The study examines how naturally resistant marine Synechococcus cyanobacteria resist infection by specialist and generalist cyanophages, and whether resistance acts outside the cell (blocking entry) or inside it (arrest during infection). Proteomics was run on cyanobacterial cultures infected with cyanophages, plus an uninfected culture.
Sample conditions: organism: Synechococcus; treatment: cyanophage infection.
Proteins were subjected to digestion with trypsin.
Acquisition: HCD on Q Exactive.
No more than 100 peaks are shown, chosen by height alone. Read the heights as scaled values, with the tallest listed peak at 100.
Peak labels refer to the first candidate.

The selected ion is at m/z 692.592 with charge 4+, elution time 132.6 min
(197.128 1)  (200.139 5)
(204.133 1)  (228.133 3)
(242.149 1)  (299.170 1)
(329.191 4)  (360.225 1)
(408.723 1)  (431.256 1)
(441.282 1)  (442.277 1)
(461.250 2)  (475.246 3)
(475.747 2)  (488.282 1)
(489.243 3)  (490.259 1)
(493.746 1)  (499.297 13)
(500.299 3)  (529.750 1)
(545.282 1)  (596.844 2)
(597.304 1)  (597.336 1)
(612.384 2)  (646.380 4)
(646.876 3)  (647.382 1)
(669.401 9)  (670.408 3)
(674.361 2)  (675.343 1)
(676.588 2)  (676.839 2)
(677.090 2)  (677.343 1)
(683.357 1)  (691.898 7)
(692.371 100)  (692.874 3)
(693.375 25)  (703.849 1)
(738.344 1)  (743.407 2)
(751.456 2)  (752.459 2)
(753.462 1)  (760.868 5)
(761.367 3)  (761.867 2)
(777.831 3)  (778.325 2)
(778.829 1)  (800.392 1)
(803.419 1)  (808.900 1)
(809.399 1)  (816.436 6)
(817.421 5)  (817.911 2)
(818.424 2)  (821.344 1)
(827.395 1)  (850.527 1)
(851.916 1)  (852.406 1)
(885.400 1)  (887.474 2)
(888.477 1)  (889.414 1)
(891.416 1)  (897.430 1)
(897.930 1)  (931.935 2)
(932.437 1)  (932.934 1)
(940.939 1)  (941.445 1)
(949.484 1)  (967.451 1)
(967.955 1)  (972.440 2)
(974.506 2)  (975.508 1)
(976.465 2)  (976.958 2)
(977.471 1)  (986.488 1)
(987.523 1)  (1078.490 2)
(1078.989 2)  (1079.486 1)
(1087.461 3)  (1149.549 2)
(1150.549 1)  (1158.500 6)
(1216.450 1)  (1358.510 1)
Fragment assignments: y3 +GPR (329.191) | y4 +I (442.277) | y5 +G (499.297) | y6 +I (612.384) | y7 +G (669.401) | y8 +M(+15.99) (816.436) | y8^2 (408.723) | y9 +A (887.474) | y10 +S (974.506) | b5 (441.282) | b8 +SSQ (743.407) | b10 +NE (986.488) | b10^2 (493.746) | b11 +Y (1149.549) | b13^2 +KE (703.849) | b14^2 +N (760.868) | b15^2 +L (817.421) | b15^3 (545.282) | b16^2 +C(+57.02) (897.430) | b17^2 +S (940.939) | b18^2 +A (976.465) | b20^2 +M(+15.99)G (1078.490) | b7-18 (597.336) | b7-18^2 (299.170) | b15-17^2 (808.900) | b17-18^2 (931.935) | b18-18^2 (967.451) | parent-64^4 (676.588) | internal NL-28 (200.139) | internal NL (228.133) | internal GLA (242.149) | y5 13C (500.299) | y7 13C (670.408) | parent-64^4 13C (676.839) | parent-64^4 13C2 (677.090) | parent-64^4 13C3 (677.343) | b14^2 13C (761.367) | b14^2 13C2 (761.867) | b15-17^2 13C (809.399) | y9 13C (888.477) | b16^2 13C (897.930) | b17-18^2 13C (932.437) | b17-18^2 13C2 (932.934) | b17^2 13C (941.445) | b18-18^2 13C (967.955) | y10 13C (975.508) | b20^2 13C (1078.989) | b20^2 13C2 (1079.486) | b11 13C (1150.549)
Best match: KGLAASSQNEYKENLC(+57.02)SAM(+15.99)GIGIGPR, near certain, 99%
Formula: C115H191N35O40S2
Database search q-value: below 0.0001
Precursor neutral mass: 2766.339 Da